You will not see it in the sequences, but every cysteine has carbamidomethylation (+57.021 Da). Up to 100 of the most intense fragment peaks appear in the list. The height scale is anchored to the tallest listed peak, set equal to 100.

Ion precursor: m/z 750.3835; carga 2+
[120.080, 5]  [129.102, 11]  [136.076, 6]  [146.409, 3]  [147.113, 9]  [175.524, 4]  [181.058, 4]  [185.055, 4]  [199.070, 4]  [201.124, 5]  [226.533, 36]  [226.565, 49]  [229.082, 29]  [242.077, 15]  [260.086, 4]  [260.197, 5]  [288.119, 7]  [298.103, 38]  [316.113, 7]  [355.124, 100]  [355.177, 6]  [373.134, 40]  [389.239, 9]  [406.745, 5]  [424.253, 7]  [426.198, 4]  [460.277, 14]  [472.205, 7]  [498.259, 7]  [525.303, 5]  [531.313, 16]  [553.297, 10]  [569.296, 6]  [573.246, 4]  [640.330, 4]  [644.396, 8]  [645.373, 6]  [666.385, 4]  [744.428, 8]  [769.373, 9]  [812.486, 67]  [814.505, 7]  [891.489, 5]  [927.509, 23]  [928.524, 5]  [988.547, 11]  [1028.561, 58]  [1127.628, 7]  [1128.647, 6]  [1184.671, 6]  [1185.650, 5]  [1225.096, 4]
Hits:
- [Acetyl]-ADSGVTDPALAAELK: 0.99
Chemical formula: C64H106N16O25; Monoisotopic mass: 1498.7515 Da; Precursor error: +0.6 ppm; Share of listed intensity explained: 70%; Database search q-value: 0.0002; Protein match: 40S ribosomal protein S15 (FOMPIDRAFT_1023641, S8FR15); Observed mass: 1498.752 Da; Order not fixed by the main ion series: A1-D2, P8-A9
What each peak is:
129.102 y1-18
147.113 y1
201.124 int. VT
229.082 b2
242.077 int. DSG-18
260.086 int. DSG
260.197 y2
288.119 a3
298.103 b3-18
316.113 b3
355.124 b4-18
373.134 b4
389.239 y3
406.745 y8^2
424.253 int. PALAA
460.277 y4
472.205 b5
531.313 y5
553.297 int. PALAAE
573.246 b6
644.396 y6
812.486 y8
927.509 y9
1028.561 y10
1127.628 y11

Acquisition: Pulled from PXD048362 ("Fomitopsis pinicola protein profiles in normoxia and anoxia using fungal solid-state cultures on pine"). Sample: Fomitopsis pinicola. The peptides come from proteins digested with trypsin. The peptides were measured on Orbitrap Exploris 480.